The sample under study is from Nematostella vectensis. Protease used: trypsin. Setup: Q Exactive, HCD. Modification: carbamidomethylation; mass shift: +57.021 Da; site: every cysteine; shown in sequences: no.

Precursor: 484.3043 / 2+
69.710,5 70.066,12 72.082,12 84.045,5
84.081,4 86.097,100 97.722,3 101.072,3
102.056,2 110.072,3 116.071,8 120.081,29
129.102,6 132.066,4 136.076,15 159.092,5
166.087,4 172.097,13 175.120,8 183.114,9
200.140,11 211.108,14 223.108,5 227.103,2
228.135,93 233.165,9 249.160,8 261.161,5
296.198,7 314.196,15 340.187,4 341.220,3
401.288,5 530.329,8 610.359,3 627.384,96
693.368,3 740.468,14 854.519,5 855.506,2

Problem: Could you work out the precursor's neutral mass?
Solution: Computed: 966.594 Da. Method: (m/z − 1.00728) × 2.

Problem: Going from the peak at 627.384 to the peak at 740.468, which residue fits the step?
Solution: A difference of 113.084 is observed; it matches leucine or isoleucine (L/I), residue mass 113.084.

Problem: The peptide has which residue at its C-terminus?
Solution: That is arginine (R).

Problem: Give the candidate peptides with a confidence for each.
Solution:
1. LNIPEIIR (99%)

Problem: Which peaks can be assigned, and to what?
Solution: 86.097 L/I immonium; 627.384 y5+; 228.135 b2+; 314.196 y5++; 740.468 y6+; 211.108 b2-NH3+; 70.066 P immonium; 200.140 a2+; 175.120 y1+; 530.329 y4+; 854.519 y7+; 84.045 E-H2O immonium; 401.288 y3+; 340.187 int IPE; 610.359 y5-NH3+; 341.220 b3+; 227.103 int PE; 102.056 E immonium

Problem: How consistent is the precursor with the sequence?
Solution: The theoretical value, m/z 484.3004, yields a relative error of +8.1 ppm.

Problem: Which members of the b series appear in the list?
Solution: b2 and b3.

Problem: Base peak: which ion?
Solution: Peak m/z 86.097 -> L/I immonium: the immonium ion of leucine or isoleucine.

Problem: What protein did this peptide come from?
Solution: Pyruvate carboxylase (NEMVEDRAFT_v1g178585, A7RIZ1), residues 110 to 117 (not unique: other genes encoding it, 2).